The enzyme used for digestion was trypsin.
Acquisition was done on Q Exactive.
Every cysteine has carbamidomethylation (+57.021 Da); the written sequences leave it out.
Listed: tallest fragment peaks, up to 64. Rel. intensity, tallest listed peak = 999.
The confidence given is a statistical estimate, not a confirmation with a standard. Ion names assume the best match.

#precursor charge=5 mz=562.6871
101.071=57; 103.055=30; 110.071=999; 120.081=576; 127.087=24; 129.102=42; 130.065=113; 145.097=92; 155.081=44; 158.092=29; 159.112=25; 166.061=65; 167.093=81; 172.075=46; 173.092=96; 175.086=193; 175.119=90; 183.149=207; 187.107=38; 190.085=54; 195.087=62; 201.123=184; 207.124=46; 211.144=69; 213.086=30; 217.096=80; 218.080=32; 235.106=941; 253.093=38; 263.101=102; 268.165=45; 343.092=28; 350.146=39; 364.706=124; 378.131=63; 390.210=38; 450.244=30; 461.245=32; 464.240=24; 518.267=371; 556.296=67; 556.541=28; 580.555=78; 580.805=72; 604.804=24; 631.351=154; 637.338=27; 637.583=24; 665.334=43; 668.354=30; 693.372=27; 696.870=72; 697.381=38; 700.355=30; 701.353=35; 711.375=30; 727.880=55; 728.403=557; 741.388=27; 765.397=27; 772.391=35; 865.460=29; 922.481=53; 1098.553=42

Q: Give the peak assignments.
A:
175.119 → y1
390.210 → y4
461.245 → y5
518.267 → y6
631.351 → y7
728.403 → y8
364.706 → y8²⁺
865.460 → y9
922.481 → y10
668.354 → y15²⁺
696.870 → y16²⁺
765.397 → y17²⁺
741.388 → y23³⁺
263.101 → b2
378.131 → b3
158.092 → y1-NH3
711.375 → y8-NH3
235.106 → a2
145.097 → internal AT-CO
155.081 → internal AT-H2O
167.093 → internal HG-CO
173.092 → internal AT
183.149 → internal LP-CO
195.087 → internal HG
211.144 → internal LP
253.093 → internal HD
268.165 → internal PIG
350.146 → internal PHD
450.244 → internal VNVH
110.071 → imm(H)
120.081 → imm(F)

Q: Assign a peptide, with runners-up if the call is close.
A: DFDLPHDKVNVHGGATALGHPIGASGAR
Estimated confidence: 0.99
Runners-up: n/a

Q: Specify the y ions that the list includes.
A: y1, y4, y5, y6, y7, y8, y9, y10, y15, y16, y17 and y23.

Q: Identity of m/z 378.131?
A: Peak at m/z 378.131, assigned b3: the first 3 residues (DFD), charge 1+.

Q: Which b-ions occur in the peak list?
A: b2 and b3.

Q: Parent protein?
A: Acetyl-CoA C-acyltransferase (L490_4778, A0ABR4RIR6), residues 330 to 357.